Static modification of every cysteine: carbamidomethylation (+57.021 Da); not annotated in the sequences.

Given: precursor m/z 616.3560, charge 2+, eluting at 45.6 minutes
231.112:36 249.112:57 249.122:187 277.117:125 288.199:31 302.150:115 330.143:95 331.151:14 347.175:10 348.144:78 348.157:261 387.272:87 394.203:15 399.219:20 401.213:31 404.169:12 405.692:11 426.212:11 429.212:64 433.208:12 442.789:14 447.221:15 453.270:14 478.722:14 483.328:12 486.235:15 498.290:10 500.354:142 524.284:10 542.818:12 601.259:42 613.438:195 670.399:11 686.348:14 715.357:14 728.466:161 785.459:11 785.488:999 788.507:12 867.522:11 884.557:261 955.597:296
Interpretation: EFAVGDILVLR (99%)
Mods: none | Elemental formula: C57H94N14O16 | Calculated monoisotopic mass: 1230.6972 Da | Error: +0.2 ppm | Bonds covered: 8 of 10 | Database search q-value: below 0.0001 | Measured neutral mass: 1230.697 Da | Order taken from the database: E1-F2, L10-R11
Peak annotations: {"y7": 785.488, "y9": 955.597, "b3": 348.157, "y8": 884.557, "y5": 613.438, "a2": 249.122, "y6": 728.466, "y4": 500.354, "b2": 277.117, "b3-H2O": 330.143, "y3": 387.272, "b4-H2O": 429.212, "b6-H2O": 601.259, "y2": 288.199, "b5-H2O": 486.235, "b4": 447.221, "y8++": 442.789, "y4-NH3": 483.328, "y8-NH3": 867.522}

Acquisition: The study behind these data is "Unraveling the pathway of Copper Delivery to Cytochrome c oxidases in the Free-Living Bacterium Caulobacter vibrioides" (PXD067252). The sample derives from Caulobacter vibrioides NA1000. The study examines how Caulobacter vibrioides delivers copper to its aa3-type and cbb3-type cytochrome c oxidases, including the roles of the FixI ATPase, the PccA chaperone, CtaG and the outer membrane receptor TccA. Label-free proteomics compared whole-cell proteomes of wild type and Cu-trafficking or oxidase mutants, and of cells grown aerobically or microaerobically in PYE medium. Conditions of this sample: strain: NA1000; material: whole cells. Digested with trypsin. Which instrument? timsTOF Pro.